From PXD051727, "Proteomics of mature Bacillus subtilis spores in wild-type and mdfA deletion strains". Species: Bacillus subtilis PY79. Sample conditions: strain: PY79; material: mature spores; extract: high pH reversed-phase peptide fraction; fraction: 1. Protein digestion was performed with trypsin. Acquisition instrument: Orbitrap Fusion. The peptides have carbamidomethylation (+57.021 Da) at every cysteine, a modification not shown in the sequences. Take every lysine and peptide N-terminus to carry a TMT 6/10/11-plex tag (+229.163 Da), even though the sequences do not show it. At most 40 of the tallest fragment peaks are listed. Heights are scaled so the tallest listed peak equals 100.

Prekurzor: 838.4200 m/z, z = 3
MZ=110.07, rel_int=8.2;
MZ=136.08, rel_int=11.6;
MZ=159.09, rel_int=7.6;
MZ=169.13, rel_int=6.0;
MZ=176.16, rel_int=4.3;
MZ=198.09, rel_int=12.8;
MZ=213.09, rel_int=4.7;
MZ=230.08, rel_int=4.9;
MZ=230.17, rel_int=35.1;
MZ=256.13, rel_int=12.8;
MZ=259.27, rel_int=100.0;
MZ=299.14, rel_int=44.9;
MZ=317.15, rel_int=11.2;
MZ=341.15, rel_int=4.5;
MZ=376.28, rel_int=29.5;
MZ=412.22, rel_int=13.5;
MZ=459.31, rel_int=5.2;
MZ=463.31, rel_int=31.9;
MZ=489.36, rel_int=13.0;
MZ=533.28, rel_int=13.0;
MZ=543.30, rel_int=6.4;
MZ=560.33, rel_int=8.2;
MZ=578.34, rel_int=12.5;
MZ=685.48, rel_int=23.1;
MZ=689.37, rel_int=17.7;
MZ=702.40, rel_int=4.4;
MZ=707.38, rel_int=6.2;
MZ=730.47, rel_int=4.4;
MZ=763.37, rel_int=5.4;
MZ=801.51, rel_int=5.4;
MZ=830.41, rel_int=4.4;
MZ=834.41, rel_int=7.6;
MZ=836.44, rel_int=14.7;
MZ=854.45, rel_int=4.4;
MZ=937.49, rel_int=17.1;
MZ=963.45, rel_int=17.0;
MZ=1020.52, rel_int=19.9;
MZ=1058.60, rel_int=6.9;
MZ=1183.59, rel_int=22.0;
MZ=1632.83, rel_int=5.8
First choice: TSN(deam)ETAEWEDGNTYPVIK
Probability: 0.85
Modifications: deamidation on N3 | Chemical formula: C105[13C]8H171N23[15N]2O39 | Theoretical neutral mass: 2512.2375 Da | Intensity explained: 28% | Protein match: Large ribosomal subunit protein bL31B (rpmE2, O34967) | Location: 30-47 | Precursor neutral mass: 2512.238 Da | Order not fixed by the main ion series: T1-N3, E4-T5, W8-Y14, P15-V16
Peak assignments: 136.08 -> imm Y, 159.09 -> imm W, 230.17 -> cleaved tag, 376.28 -> y1, 489.36 -> y2, 533.28 -> b3, 685.48 -> y4, 763.37 -> b5, 834.41 -> b6, 963.45 -> b7